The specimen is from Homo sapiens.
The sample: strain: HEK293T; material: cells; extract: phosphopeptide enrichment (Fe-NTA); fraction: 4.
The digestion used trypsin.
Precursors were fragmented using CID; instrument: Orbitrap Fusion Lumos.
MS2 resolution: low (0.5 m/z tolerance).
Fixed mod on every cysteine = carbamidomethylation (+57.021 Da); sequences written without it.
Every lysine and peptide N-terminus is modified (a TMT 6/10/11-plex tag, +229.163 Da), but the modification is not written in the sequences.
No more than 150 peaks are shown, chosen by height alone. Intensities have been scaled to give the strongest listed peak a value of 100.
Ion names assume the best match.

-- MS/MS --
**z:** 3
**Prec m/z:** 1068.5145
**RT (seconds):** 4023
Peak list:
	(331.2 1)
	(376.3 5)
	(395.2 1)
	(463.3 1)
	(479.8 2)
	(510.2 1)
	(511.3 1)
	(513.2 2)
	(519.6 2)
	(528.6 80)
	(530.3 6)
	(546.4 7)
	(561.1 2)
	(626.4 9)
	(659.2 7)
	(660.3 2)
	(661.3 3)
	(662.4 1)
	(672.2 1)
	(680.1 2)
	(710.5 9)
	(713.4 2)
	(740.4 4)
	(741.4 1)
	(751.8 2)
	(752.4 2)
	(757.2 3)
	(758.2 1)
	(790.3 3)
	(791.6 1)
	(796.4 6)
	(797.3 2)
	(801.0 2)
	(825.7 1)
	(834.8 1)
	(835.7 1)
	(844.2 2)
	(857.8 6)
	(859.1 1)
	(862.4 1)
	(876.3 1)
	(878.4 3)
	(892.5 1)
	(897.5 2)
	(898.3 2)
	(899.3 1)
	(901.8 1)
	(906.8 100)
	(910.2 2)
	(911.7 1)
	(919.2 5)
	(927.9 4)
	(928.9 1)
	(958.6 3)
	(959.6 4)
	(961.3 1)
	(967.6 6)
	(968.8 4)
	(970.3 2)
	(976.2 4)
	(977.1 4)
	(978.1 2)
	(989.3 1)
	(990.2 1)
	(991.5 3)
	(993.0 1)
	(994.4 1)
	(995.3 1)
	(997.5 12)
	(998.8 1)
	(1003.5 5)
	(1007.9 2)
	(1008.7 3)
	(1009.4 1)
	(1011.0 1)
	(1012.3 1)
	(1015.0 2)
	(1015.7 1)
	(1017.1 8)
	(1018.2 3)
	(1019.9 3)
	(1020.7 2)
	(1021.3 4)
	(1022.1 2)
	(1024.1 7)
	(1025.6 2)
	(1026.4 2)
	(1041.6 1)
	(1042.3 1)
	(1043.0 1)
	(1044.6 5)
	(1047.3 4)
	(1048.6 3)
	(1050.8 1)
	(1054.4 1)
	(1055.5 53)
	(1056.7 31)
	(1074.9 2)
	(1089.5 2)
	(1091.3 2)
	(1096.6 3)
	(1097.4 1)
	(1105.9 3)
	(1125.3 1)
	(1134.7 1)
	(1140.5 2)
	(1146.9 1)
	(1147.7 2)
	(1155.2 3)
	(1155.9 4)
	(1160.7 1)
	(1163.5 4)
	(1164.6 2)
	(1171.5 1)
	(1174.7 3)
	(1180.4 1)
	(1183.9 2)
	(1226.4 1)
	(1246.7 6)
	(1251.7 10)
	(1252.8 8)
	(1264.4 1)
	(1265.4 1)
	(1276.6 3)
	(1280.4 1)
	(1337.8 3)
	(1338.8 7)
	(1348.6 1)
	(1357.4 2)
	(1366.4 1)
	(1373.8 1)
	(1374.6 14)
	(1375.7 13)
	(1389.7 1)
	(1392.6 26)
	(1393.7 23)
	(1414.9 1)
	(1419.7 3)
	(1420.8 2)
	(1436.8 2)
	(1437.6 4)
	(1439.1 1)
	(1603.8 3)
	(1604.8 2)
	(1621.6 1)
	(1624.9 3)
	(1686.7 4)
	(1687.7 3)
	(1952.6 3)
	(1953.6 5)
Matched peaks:
  376.3 y1 +K
  546.4 y3 +GI
  661.3 y4 +D
  958.6 y7 +PAE
  1055.5 y8 +P
  528.6 y8++
  1251.7 y10 +PV
  1419.7 y12 +PA
  710.5 y12++
  906.8 y15++ +PNT(ph)
  991.5 b7
  1048.6 b8 +G
  1163.5 b9 +D
  1392.6 b11 +TQ
  1603.8 b13 +PN
  751.8 y13-H3PO4++
  796.4 b6-H3PO4
  1374.6 b11-H2O
  1686.7 b14-H3PO4
  927.9 b16-H3PO4++
  626.4 b4 or y10++
  662.4 y4 M+1
  797.3 b6-H3PO4 M+1
  1164.6 b9 M+1
  1252.8 y10 M+1
  1375.7 b11-H2O M+1
  1393.7 b11 M+1
  1420.8 y12 M+1
  1604.8 b13 M+1
  1687.7 b14-H3PO4 M+1
Candidate peptides:
1. TPTPST(ph)PGDTQPNT(ph)PAPVPPAEDGIK	0.55
2. TPT(ph)PSTPGDTQPNT(ph)PAPVPPAEDGIK	0.20
3. T(ph)PTPSTPGDTQPNT(ph)PAPVPPAEDGIK	0.15
Too few site-determining ions to place the modification firmly.
Neutral mass: 3202.522 Da